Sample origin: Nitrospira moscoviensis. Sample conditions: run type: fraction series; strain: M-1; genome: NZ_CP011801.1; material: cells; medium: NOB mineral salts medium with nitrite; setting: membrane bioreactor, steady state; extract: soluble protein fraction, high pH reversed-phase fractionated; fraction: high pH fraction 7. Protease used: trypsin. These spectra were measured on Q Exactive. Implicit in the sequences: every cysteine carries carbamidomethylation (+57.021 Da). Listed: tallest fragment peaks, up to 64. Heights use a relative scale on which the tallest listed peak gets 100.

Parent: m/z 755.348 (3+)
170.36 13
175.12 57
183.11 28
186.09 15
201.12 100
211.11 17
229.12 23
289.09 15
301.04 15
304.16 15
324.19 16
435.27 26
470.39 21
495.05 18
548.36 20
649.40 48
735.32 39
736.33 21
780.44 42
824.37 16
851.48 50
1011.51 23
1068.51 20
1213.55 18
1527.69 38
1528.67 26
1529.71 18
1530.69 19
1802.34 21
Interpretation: EVLEEHPMCAGCAMTLFIR
Est. probability: 99%
Molecular formula: C96H154N26O29S4 | Source protein: 2-oxoacid:ferredoxin oxidoreductase, beta subunit (forB, A0A0K2G8D4) | Observed mass: 2263.022 Da | Residues whose order the peaks leave open: E1-V2, L3-H6, P7-G11, F17-I18
Fragment matches: {"y1 +R": 175.12, "y3 +FI": 435.27, "y4 +L": 548.36, "y5 +T": 649.40, "y6 +M": 780.44, "y7 +A": 851.48, "y8 +C": 1011.51, "y13": 1527.69, "b2 +EV": 229.12, "y14-NH3++": 824.37, "b2-H2O": 211.11, "b3-H2O": 324.19, "a2": 201.12, "internal CAG": 289.09}